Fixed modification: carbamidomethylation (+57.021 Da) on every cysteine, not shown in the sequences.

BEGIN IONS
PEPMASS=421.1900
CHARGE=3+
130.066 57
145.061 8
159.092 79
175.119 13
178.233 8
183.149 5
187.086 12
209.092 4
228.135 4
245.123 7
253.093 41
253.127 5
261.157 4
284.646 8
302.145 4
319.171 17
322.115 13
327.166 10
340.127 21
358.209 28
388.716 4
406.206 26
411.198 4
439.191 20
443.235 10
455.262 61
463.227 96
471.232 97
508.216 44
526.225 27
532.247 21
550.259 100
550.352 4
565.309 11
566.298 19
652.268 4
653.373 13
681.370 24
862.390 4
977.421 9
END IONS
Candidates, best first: {"HDSVSWSGSGSR": "secure, 99%"}
Modified residues: none | Theoretical neutral mass: 1260.5483 Da | Error: -0.1 ppm | Intensity explained: 57% | Backbone bonds with an ion: 9 of 11 | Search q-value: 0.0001 | Taxon: Trichoplusia ni | Observed mass: 1260.548 Da | Stretches of unproven order: H1-D2, G10-S11
Matched peaks: SG internal = 145.061, immonium W = 159.092, y1 = 175.119, y2-17 = 245.123, b2 = 253.093, y3-17 = 302.145, y3 = 319.171, b3-18 = 322.115, b3 = 340.127, y4 = 406.206, a4 = 411.198, b4 = 439.191, y5 = 463.227, b5-18 = 508.216, b5 = 526.225, y6-18 = 532.247, y6 = 550.259

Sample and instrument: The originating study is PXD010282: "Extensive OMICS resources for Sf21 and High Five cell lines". Organisms in this study: Spodoptera frugiperda and Trichoplusia ni. Conditions of this sample: strain: High Five; material: cells; extract: tryptic peptides, high pH reversed-phase prefractionated; method: MaxQuant Andromeda peak list, HCD FTMS. Digestion of the proteins employed trypsin. Fragment m/z values are singly charged equivalents where a charge could be assigned, and as recorded otherwise.